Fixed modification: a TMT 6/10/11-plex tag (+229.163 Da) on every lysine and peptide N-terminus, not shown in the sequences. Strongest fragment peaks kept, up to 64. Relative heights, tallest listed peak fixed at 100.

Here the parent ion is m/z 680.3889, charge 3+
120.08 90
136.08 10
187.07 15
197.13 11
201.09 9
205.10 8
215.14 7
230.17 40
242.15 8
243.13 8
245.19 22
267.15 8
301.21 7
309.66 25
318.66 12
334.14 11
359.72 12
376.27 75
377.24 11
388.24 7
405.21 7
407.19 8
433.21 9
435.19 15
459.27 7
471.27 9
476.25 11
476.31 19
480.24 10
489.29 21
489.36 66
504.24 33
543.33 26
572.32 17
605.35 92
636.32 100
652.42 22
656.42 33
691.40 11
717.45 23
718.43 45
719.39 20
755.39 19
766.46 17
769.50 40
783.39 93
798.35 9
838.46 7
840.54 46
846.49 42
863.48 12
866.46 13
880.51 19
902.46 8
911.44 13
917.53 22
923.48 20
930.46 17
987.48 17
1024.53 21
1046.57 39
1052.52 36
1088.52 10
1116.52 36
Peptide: FVELQAEINNYLK
Probability: 99%
Matched intensity: 41%
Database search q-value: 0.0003
Neutral mass: 2038.145 Da
Order not fixed by the main ion series: none
Peaks accounted for: {"120.08": "Imm-F", "136.08": "Imm-Y", "230.17": "cleaved tag", "245.19": "y2²⁺", "376.27": "y1", "377.24": "b1", "476.31": "b2", "489.36": "y2", "605.35": "b3", "652.42": "y3", "718.43": "b4", "766.46": "y4", "846.49": "b5", "863.48": "y5-NH3", "880.51": "y5", "917.53": "b6", "1046.57": "b7"}
Looks chimeric with: M[Oxidation]YEELLNSVPMLK [z=3] - y4 717.45, b4 798.35, b5 911.44, b6 1024.53

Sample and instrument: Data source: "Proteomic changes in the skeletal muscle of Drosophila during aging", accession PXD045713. Source organism: Drosophila melanogaster. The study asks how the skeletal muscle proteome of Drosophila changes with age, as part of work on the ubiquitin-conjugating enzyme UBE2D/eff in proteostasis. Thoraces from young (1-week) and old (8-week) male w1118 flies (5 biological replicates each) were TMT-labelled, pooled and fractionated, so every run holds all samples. Experimental condition: run type: fraction series; strain: w1118; material: thorax (skeletal muscle), male; mixed conditions: age 1 week and 8 weeks; fraction: 4. For digestion, trypsin was used. Fragmentation was carried out by HCD, with Orbitrap Fusion as the instrument.